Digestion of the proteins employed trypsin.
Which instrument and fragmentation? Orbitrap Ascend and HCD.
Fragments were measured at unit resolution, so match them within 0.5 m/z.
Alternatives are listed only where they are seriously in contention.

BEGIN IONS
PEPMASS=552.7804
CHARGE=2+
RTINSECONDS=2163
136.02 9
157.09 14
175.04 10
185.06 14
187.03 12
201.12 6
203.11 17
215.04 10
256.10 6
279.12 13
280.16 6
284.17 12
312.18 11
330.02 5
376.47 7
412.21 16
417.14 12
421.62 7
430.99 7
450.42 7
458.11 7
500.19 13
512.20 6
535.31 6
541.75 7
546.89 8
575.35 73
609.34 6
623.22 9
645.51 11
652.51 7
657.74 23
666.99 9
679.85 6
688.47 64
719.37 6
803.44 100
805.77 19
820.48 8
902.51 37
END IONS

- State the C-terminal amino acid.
  It is arginine (R).

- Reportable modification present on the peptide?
  Yes. Mods: a heavy SILAC label on R9.

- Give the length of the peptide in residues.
  It contains 9 residues.

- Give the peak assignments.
  m/z 136.02: immonium Y
m/z 175.04: a2
m/z 185.06: b2-H2O or y1
m/z 203.11: b2
m/z 284.17: y2 or b3-H2O
m/z 412.21: y3
m/z 417.14: b4
m/z 512.20: b5-H2O
m/z 575.35: y4
m/z 688.47: y5
m/z 803.44: y6
m/z 902.51: y7

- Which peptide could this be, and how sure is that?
  SDVDLYQVR[Label:13C(6)15N(4)] (confidence 99%)

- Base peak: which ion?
  The peak at m/z 803.44 is y6: the last 6 residues (DLYQVR), charge 1+.